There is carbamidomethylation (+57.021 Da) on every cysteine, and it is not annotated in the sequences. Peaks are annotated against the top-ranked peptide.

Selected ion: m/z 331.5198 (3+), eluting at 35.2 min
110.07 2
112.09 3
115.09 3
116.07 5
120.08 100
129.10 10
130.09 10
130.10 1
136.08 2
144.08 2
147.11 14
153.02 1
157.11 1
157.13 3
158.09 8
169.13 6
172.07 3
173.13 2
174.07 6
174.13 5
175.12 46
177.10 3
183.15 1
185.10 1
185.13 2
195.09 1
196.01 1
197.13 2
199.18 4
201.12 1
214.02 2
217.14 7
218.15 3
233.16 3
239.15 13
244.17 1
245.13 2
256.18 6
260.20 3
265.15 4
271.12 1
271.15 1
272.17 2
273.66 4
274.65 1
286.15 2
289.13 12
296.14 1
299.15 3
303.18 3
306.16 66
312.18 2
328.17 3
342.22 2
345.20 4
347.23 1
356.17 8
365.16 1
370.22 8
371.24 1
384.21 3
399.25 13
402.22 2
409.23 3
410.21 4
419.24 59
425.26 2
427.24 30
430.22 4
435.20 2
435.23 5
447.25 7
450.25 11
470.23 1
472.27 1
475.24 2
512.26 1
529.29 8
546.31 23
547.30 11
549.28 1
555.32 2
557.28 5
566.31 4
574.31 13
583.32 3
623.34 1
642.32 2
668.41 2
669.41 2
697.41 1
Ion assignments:
| m/z | ion |
|---|---|
| 175.12 | y1 +R |
| 306.16 | y2 +M |
| 419.24 | y3 +L |
| 566.31 | y4 +F |
| 623.34 | y5 +G |
| 447.25 | y7^2 +RN |
| 256.18 | b2 +VR |
| 370.22 | b3 +N |
| 427.24 | b4 +G |
| 574.31 | b5 +F |
| 157.11 | y1-H2O |
| 158.09 | y1-NH3 |
| 289.13 | y2-NH3 |
| 402.22 | y3-NH3 |
| 239.15 | b2-NH3 |
| 120.08 | b2-NH3^2 |
| 177.10 | b3-NH3^2 |
| 409.23 | b4-H2O |
| 410.21 | b4-NH3 |
| 557.28 | b5-NH3 |
| 342.22 | a3 |
| 399.25 | a4 |
| 546.31 | a5 |
| 144.08 | internal NG-CO |
| 172.07 | internal NG |
| 217.14 | internal LM-CO |
| 245.13 | internal LM |
| 271.15 | internal RN |
| 328.17 | internal RNG |
| 475.24 | internal RNGF |
| 112.09 | R-NH3 immonium |
Matches:
  VRNGFLMR (99%)
Modifications: none
Molecular formula: C43H73N15O10S
Intensity explained: 69%
From protein: Collagen alpha-3(VI) chain (COL6A3, P12111)
Protein positions: 2502-2509
Organism: Homo sapiens
Neutral mass: 991.538 Da
Order not fixed by the main ion series: none

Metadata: Species of origin: Homo sapiens. Conditions of this sample: clinical group: histologically normal; time: adult; material: rectum; extract: basic reversed-phase peptide fractionation; method: basic reversed-phase fractionation, LTQ Orbitrap Elite; fraction: 14. Enzyme used for proteolysis: trypsin. Frag. method: HCD.